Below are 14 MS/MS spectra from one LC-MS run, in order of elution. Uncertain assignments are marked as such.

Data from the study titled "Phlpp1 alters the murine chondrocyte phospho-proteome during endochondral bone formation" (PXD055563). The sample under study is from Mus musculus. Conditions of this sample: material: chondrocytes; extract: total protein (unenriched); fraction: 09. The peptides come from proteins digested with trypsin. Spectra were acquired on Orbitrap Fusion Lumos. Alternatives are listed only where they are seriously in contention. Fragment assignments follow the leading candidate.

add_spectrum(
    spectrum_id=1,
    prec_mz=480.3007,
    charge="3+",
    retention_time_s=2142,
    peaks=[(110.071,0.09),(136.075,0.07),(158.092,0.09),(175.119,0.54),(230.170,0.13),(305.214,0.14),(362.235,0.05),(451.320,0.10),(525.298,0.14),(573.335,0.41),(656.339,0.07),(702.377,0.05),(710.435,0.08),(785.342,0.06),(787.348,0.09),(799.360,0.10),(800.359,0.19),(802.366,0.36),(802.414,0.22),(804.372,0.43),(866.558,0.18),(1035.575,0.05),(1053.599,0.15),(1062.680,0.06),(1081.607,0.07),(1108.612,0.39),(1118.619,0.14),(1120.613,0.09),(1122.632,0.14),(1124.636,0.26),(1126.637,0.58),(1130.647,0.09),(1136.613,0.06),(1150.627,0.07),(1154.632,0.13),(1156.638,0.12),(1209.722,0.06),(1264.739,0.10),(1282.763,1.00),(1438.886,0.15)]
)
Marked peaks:
y1	175.119
y5	573.335
y6	702.377
b2	866.558
b4	1062.680
y1-NH3	158.092
p	1438.886
tag ion	305.214
Putative peptide: [+304.2071]-K[+304.2071]EPVTTR
Reliability: 0.99
Chemical formula: C51[13C]14H113N13[15N]4O18; Precursor error: +0.1 ppm; Bonds covered: 4 of 6; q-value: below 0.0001; Neutral mass: 1437.880 Da

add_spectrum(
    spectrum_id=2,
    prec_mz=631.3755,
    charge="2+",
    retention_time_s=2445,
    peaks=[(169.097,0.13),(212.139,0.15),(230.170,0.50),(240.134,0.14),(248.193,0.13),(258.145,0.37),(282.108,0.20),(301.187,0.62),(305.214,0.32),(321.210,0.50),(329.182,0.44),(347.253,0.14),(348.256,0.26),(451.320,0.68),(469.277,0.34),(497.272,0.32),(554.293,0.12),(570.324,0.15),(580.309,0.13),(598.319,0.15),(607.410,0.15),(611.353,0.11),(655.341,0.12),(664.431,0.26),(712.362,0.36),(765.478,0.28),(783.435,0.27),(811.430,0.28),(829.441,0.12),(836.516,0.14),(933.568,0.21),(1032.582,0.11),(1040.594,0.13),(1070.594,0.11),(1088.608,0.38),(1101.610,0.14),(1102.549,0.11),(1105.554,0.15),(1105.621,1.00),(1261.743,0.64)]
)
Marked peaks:
y1	451.320
y4	765.478
b4	497.272
b6	712.362
b7	811.430
a4	469.277
a7	783.435
p	1261.743
tag ion	305.214
Putative peptide: [+42.0106]-QNVINTVK[+304.2071]
Reliability: 0.75
Other candidates: [+42.0106]-QNVITNVK[+304.2071] (0.15)
The order of two neighbouring residues is in doubt.
Neutral mass: 1260.736 Da

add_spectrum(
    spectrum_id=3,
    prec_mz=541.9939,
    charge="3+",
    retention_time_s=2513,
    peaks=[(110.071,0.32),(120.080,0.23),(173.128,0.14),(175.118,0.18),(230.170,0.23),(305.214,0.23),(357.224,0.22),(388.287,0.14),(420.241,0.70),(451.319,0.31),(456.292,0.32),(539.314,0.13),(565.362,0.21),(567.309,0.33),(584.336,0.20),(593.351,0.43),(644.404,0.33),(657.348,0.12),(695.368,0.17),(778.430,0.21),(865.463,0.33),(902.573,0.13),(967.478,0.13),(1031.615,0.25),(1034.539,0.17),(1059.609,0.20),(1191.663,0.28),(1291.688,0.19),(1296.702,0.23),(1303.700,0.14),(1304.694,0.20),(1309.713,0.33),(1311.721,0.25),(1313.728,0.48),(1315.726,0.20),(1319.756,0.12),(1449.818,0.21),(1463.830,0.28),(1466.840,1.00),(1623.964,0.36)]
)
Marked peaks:
y1	451.319
y2	565.362
b7	1059.609
y4-NH3	778.430
b3-NH3	644.404
a7	1031.615
p	1623.964
tag ion	305.214
Putative peptide: [+304.2071]-RLSPATENK[+304.2071]
Reliability: 0.90
Chemical formula: C58[13C]14H124N16[15N]4O21; Precursor error: -0.1 ppm; Bonds covered: 2 of 8; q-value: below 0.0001; Protein: Nuclear pore complex protein Nup93 (Nup93, Q8BJ71); Neutral mass: 1622.960 Da

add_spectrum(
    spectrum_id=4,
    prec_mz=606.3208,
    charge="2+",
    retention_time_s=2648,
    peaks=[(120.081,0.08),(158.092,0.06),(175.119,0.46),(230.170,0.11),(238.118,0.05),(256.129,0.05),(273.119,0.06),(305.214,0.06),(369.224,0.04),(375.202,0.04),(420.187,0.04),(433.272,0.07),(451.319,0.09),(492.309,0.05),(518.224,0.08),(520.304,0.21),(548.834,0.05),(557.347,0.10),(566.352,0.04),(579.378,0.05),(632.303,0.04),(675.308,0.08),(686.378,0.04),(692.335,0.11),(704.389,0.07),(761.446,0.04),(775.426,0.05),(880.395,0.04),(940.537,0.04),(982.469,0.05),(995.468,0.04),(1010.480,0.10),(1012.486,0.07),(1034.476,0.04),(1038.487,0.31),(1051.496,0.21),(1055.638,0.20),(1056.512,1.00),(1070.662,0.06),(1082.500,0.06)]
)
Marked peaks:
y1	175.119
y6	692.335
b3	520.304
b5	704.389
b6	775.426
y1-NH3	158.092
y2-NH3	273.119
y3-NH3	420.187
y6-NH3	675.308
b5-H2O	686.378
a3	492.309
int. GTP-H2O	238.118
int. GTP	256.129
int. PSAFD	518.224
imm F	120.081
tag ion	305.214
Putative peptide: [+304.2071]-GGTPSAFDR
Reliability: 0.99
Chemical formula: C46[13C]7H83N13[15N]2O17; Precursor error: +0.3 ppm; Bonds covered: 4 of 8; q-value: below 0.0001; Neutral mass: 1210.627 Da

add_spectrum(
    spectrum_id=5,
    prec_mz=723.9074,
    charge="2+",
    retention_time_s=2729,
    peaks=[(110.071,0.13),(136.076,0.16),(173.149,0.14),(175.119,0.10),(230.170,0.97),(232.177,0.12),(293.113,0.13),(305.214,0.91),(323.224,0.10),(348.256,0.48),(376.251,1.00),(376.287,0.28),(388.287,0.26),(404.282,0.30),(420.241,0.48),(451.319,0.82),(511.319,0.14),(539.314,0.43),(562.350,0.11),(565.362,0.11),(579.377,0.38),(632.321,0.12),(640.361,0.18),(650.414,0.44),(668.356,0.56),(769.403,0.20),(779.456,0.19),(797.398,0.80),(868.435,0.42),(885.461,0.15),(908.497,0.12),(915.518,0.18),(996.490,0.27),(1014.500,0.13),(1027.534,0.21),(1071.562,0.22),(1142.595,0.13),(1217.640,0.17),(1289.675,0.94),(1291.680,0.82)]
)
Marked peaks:
y1	451.319
y2	579.377
y3	650.414
y4	779.456
y5	908.497
y6	1071.562
b1	376.251
b2	539.314
b3	668.356
b4	797.398
b5	868.435
b6	996.490
y2-NH3	562.350
a1	348.256
a2	511.319
a3	640.361
a4	769.403
int. YE	293.113
imm Y	136.076
tag ion	305.214
Putative peptide: [+304.2071]-AYEEAQK[+304.2071]
Reliability: 0.99
Chemical formula: C52[13C]14H105N11[15N]4O20; Precursor error: -0.6 ppm; Bonds covered: 6 of 6; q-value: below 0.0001; Neutral mass: 1445.800 Da

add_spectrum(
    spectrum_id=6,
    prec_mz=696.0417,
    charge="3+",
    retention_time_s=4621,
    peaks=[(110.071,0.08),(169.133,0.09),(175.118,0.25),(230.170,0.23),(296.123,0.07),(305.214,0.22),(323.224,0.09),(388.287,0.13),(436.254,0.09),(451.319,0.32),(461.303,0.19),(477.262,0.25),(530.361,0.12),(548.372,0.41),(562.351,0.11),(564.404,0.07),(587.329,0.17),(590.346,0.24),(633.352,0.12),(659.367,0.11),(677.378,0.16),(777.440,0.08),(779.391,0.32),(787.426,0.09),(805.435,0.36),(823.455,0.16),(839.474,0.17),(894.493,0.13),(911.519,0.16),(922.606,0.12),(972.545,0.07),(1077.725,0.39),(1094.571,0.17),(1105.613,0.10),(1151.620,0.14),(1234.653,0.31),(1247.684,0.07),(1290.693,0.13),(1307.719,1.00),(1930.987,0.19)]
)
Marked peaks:
y1	175.118
y5	587.329
y8	911.519
y12	1307.719
b1	436.254
b4	779.391
y7-NH3	823.455
y8-NH3	894.493
y10-NH3	1094.571
y12-NH3	1290.693
tag ion	305.214
Putative peptide: [+304.2071]-MVEDPVAEAPRPFPAR
Reliability: 0.90
Chemical formula: C87[13C]7H149N23[15N]2O26S; Precursor error: +1.5 ppm; Bonds covered: 5 of 15; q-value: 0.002; Protein: Alpha-L-iduronidase (Idua, P48441); Neutral mass: 2085.103 Da

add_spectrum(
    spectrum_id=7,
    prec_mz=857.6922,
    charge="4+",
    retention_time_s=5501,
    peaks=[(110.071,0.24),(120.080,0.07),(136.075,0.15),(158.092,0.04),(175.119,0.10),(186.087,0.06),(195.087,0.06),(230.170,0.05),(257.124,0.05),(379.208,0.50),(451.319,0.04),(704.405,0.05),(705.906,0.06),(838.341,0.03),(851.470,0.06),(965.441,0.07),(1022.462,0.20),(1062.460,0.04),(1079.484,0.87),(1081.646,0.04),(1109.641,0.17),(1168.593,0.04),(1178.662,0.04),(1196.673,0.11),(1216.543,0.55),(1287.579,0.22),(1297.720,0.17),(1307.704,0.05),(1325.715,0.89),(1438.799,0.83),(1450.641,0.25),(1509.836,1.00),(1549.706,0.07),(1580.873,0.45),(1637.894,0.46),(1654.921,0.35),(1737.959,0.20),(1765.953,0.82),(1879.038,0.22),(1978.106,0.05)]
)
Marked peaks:
y1	175.119
y3	379.208
y9	965.441
y10	1022.462
y11	1079.484
y12	1216.543
y13	1287.579
y14	1450.641
y15	1549.706
b6	1109.641
b7	1196.673
b8	1325.715
b9	1438.799
b10	1509.836
b11	1580.873
b12	1637.894
b13	1765.953
b14	1879.038
b15	1978.106
y1-NH3	158.092
y11-NH3	1062.460
b3-NH3	704.405
b4-NH3	851.470
b7-H2O	1178.662
b8-H2O	1307.704
a6	1081.646
a8	1297.720
a13	1737.959
int. GQ	186.087
int. HG	195.087
int. QQ	257.124
imm H	110.071
imm F	120.080
imm Y	136.075
Putative peptide: [+304.2071]-RPYFLQSELAAGQLVYAHGGGGTQQDGFR
Reliability: 0.99
Chemical formula: C147[13C]7H232N42[15N]2O45; Precursor error: +0.1 ppm; Bonds covered: 17 of 28; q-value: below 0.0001; Protein: Chondroitin sulfate proteoglycan 4 (Cspg4, Q8VHY0); Neutral mass: 3426.740 Da

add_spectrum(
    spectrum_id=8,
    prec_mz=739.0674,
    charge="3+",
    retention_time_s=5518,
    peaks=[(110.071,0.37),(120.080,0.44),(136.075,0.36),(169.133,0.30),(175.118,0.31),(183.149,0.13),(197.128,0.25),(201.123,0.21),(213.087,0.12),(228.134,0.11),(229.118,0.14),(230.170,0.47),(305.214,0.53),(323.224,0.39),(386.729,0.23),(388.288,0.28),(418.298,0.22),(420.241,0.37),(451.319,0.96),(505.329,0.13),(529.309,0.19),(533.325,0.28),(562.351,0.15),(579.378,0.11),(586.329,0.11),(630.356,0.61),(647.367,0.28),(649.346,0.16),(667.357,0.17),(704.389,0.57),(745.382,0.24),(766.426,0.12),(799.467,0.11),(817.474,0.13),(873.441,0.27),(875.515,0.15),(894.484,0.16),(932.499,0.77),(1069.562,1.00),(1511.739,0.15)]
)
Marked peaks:
y1	175.118
y5	529.309
y6	630.356
y7	745.382
y8	873.441
y10	1069.562
b1	420.241
b2	533.325
b3	647.367
b4	704.389
b5	817.474
b6	932.499
b5-H2O	799.467
a2	505.329
int. PV-CO	169.133
int. PV	197.128
int. ID-CO	201.123
int. LN	228.134
int. ID	229.118
tag ion	305.214
Putative peptide: [+304.2071]-DLNGIDLTPVQDTPVASR
Reliability: 0.99
Chemical formula: C89[13C]7H160N24[15N]2O33; Precursor error: -0.6 ppm; Bonds covered: 12 of 17; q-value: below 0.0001; Protein: Axin interactor, dorsalization-associated protein (Aida, Q8C4Q6); Neutral mass: 2214.180 Da

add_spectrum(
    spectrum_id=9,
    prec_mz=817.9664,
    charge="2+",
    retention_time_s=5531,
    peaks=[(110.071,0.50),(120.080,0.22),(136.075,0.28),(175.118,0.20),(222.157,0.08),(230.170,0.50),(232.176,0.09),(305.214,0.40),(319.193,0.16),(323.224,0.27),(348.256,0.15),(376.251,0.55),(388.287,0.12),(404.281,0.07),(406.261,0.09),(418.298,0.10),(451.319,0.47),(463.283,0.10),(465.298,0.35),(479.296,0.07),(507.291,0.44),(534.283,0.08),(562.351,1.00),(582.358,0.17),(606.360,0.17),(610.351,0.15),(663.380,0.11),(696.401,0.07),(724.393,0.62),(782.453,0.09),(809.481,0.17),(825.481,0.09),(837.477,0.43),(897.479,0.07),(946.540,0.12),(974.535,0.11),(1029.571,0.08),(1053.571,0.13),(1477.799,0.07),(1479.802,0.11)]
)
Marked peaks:
y1	451.319
y2	582.358
y5	825.481
y7	1029.571
b1	376.251
b2	507.291
b3	606.360
b4	663.380
b6	897.479
b8	1053.571
a1	348.256
a2	479.296
imm F	120.080
tag ion	305.214
Putative peptide: [+304.2071]-AMVGFSGVMK[+304.2071]
Reliability: 0.99
Chemical formula: C61[13C]14H125N13[15N]4O18S2; Precursor error: +0.1 ppm; Bonds covered: 8 of 9; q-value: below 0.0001; Protein: Cytosolic phospholipase A2 (Pla2g4a, P47713); Neutral mass: 1633.918 Da

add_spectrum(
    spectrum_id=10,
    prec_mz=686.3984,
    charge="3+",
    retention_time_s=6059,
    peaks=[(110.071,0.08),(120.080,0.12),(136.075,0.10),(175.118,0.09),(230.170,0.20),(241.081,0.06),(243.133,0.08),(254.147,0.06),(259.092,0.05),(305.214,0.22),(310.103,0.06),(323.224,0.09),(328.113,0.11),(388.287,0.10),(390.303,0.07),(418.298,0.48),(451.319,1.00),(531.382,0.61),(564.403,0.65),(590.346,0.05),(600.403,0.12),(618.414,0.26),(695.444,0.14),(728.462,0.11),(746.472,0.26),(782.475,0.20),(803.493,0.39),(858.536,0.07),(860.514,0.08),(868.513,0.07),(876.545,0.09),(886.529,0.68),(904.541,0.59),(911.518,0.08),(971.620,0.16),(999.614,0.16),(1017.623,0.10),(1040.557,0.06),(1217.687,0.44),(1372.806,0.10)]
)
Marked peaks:
y1	451.319
y2	564.403
y3	695.444
y4	782.475
y5	911.518
y6	1040.557
b1	418.298
b2	531.382
b3	618.414
b4	746.472
b5	803.493
b6	904.541
b7	1017.623
b3-H2O	600.403
b4-H2O	728.462
b6-H2O	886.529
b7-H2O	999.614
a1	390.303
a6	876.545
int. EE-H2O	241.081
int. IE	243.133
int. EE	259.092
tag ion	305.214
Putative peptide: [+304.2071]-LISQGTIEESMLK[+304.2071]
Reliability: 0.99
Chemical formula: C78[13C]14H159N17[15N]4O28S; Precursor error: -0.1 ppm; Bonds covered: 12 of 12; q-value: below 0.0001; Protein: SWI/SNF-related matrix-associated actin-dependent regulator of chromatin subfamily A containing DEAD/H box 1 (Smarcad1, Q04692); Neutral mass: 2056.173 Da

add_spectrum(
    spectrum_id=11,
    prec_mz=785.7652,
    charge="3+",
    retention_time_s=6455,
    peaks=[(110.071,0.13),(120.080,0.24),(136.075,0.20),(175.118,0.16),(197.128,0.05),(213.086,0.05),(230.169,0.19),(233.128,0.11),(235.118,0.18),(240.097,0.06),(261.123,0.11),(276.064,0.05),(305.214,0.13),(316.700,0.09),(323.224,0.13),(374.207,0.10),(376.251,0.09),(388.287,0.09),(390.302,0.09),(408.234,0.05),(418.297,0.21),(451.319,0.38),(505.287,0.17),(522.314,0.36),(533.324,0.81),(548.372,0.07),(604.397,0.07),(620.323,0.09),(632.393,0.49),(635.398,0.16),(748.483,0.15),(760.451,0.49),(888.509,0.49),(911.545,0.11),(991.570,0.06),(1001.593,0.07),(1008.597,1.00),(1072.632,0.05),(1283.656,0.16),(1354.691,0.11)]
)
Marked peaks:
y1	175.118
y4	522.314
y5	635.398
y6	748.483
y7	911.545
y8	1008.597
y10	1283.656
y11	1354.691
b1	418.297
b2	533.324
b3	632.393
b4	760.451
b5	888.509
b6	1001.593
b7	1072.632
y3-NH3	408.234
y4-NH3	505.287
y8-NH3	991.570
a1	390.302
a3	604.397
int. DP	213.086
int. PY-CO	233.128
int. PH	235.118
int. PY	261.123
int. C[+57.0215]D	276.064
int. PYL	374.207
imm H	110.071
imm Y	136.075
tag ion	305.214
Putative peptide: [+304.2071]-IDVQQLAC[+57.0215]DPYLLPHIR
Reliability: 0.99
Chemical formula: C100[13C]7H172N26[15N]2O29S; Precursor error: -0.2 ppm; Bonds covered: 13 of 16; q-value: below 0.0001; Protein: Serine/threonine-protein kinase tousled-like 2 (Tlk2, O55047); Neutral mass: 2354.274 Da

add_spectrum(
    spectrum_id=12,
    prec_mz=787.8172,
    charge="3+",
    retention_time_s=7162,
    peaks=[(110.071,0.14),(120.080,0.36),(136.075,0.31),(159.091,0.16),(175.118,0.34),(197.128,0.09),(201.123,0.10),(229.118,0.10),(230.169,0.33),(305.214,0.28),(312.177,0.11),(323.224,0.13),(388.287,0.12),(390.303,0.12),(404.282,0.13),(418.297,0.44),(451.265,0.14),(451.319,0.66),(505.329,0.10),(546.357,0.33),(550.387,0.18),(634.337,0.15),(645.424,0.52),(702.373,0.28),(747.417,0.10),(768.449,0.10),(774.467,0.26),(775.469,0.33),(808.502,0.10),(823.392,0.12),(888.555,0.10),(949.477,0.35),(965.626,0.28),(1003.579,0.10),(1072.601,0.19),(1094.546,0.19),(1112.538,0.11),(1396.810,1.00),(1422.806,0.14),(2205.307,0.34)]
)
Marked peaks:
y1	175.118
y13	1396.810
b1	418.297
b3	965.626
b8	1422.806
b9++	768.449
y14-H2O++	747.417
a1	390.303
tag ion	305.214
Putative peptide: [+304.2071]-LK[+304.2071]DPSGSELLLAILQR
Reliability: 0.90
Chemical formula: C94[13C]14H187N23[15N]4O30; Precursor error: +0.4 ppm; Bonds covered: 5 of 15; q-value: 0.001; Protein: Protein-lysine N-methyltransferase EEF2KMT (Eef2kmt, Q3UZW7); Neutral mass: 2360.430 Da

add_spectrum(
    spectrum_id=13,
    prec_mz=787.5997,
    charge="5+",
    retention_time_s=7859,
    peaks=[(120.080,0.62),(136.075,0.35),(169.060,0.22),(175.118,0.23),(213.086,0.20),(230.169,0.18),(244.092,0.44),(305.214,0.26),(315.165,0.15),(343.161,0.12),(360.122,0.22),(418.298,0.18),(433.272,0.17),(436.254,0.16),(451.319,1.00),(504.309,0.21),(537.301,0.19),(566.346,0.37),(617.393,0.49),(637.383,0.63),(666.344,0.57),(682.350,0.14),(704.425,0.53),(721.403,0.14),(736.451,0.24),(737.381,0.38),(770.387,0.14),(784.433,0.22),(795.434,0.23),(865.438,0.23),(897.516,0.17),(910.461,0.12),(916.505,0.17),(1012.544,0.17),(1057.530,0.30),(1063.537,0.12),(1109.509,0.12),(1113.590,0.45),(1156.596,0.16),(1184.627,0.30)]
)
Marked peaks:
y1	451.319
y2	566.346
y3	637.383
y4	736.451
b1	436.254
b2	537.301
b3	666.344
b4	737.381
b5	865.438
b7	1109.509
imm F	120.080
imm Y	136.075
tag ion	305.214
Putative peptide: [+304.2071]-MTEAQEDGQSTSELIGQFGVGFYSAFLVADK[+304.2071]
Reliability: 0.90
Chemical formula: C163[13C]14H271N37[15N]4O57S; Precursor error: -0.5 ppm; Bonds covered: 10 of 30; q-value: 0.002; Protein: Endoplasmin (Hsp90b1, P08113); Neutral mass: 3932.962 Da

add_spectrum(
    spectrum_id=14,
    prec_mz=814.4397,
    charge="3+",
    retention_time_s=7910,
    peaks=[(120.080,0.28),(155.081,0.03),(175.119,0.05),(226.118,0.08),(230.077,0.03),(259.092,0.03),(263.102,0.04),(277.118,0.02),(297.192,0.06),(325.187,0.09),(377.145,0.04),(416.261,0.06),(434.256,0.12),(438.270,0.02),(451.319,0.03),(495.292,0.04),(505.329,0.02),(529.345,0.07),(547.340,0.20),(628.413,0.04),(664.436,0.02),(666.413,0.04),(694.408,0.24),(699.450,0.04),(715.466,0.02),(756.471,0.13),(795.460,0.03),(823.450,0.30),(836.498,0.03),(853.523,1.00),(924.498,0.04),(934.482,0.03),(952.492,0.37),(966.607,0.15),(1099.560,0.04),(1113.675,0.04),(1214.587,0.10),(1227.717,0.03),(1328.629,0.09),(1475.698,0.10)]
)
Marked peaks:
y1	175.119
y4	416.261
y5	529.345
y6	628.413
y7	699.450
y8	756.471
y9	853.523
y10	966.607
y11	1113.675
y12	1227.717
b1	434.256
b2	547.340
b3	694.408
b4	823.450
b5	952.492
b6	1099.560
b7	1214.587
b8	1328.629
b9	1475.698
y9-NH3	836.498
b5-H2O	934.482
a3	666.413
a4	795.460
a5	924.498
int. PG	155.081
int. PGA	226.118
int. DN	230.077
int. EE	259.092
int. FD	263.102
int. FE	277.118
int. PGAV	325.187
int. FDN	377.145
int. PGAVI	438.270
int. PGAVIG	495.292
imm F	120.080
Putative peptide: [+304.2071]-ELFEEFDNFLPGAVIGIAR
Reliability: 0.99
Chemical formula: C108[13C]7H174N24[15N]2O32; Precursor error: +0.4 ppm; Bonds covered: 16 of 18; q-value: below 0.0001; Protein: Xyloside xylosyltransferase 1 (Xxylt1, Q3U4G3); Neutral mass: 2440.297 Da